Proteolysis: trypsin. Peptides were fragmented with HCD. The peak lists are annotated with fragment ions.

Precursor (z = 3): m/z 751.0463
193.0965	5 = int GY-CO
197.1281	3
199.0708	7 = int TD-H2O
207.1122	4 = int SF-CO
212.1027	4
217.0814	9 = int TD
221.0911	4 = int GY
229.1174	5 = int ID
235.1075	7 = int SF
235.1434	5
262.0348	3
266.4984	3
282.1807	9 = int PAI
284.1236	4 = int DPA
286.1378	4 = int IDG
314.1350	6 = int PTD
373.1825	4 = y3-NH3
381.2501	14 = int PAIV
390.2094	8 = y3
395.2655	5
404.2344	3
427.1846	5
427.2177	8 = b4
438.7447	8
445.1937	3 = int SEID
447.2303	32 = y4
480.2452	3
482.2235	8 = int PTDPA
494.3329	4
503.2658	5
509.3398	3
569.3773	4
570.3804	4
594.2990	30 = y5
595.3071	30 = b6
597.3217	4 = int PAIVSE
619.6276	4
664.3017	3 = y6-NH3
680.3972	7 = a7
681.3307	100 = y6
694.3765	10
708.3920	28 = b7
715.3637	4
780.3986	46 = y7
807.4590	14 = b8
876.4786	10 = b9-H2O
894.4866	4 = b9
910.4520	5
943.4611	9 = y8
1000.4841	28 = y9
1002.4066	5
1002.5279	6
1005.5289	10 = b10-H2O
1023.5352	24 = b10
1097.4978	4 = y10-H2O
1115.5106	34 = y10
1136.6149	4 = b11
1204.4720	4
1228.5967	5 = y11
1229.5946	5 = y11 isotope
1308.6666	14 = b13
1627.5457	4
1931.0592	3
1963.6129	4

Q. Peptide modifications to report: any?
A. No, nothing to report.

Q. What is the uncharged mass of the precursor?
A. 2250.117 Da. Working: subtract the proton mass 1.00728 from the m/z, then multiply by 3.

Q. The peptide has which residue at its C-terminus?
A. Arginine (R)

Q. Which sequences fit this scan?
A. IPTDPAIVSEIDGYVSFGSQR (very high)

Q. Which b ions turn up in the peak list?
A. b4, b6, b7, b8, b9, b10, b11 and b13.

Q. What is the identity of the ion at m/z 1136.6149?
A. Peak at m/z 1136.6149, assigned b11: the first 11 residues (IPTDPAIVSEI), charge 1+.

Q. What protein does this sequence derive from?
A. DNA-directed RNA polymerase subunit beta' (rpoC, Q8KG14), residues 1207 to 1227.

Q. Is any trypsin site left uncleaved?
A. No missed sites.